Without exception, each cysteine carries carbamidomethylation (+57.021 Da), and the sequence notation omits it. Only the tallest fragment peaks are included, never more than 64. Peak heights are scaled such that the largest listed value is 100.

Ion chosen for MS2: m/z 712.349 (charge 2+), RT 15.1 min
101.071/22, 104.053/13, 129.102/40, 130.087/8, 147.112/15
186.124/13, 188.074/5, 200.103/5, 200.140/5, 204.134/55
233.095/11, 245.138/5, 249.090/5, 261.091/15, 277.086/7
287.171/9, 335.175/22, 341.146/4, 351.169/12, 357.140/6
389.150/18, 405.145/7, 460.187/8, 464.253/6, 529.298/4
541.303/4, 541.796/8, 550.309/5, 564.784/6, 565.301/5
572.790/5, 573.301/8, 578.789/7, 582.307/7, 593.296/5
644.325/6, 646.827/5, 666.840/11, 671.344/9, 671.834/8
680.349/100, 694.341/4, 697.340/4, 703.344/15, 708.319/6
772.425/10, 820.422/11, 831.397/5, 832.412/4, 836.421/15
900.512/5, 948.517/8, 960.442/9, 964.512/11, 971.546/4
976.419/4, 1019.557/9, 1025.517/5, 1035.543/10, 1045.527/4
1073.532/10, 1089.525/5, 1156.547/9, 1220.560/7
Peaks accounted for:
* 101.071 = immonium Q
* 104.053 = immonium M
* 129.102 = y1-H2O
* 130.087 = y1-NH3
* 147.112 = y1
* 186.124 = y2-H2O
* 204.134 = y2
* 233.095 = a2
* 261.091 = b2
* 287.171 = y3-CH4SO
* 351.169 = y3
* 389.150 = b3
* 460.187 = b4
* 464.253 = y4
* 529.298 = y5-CH4SO
* 550.309 = y10-CH4SO++
* 573.301 = y10-H2O++
* 582.307 = y10++
* 593.296 = y5
* 644.325 = y6-CH4SO
* 646.827 = y11++
* 680.349 = parent-CH4SO++
* 703.344 = parent-H2O++
* 708.319 = y6
* 831.397 = b7
* 836.421 = y7
* 900.512 = y8-CH4SO
* 960.442 = b8
* 964.512 = y8
* 971.546 = y9-CH4SO
* 1035.543 = y9
* 1045.527 = a9
* 1073.532 = b9
* 1220.560 = b10
Best match: MEQAKKDEIM(+15.99)GK 0.99
Intensity explained: 70%
Bonds covered: 11 of 11
Source protein: 3-hydroxybutyryl-CoA dehydrogenase (HMP0721_1665, E6MHW0)
Position in protein: 57-68
Neutral mass: 1422.683 Da
Order not shown by the fragments: none

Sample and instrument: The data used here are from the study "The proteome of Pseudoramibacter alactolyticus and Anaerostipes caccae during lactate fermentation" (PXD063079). Organisms in this study: Anaerostipes caccae and Pseudoramibacter alactolyticus. The sample: material: cells; time: mid-exponential phase. Proteins were digested with trypsin. Fragment spectra were generated by HCD and measured on Q Exactive.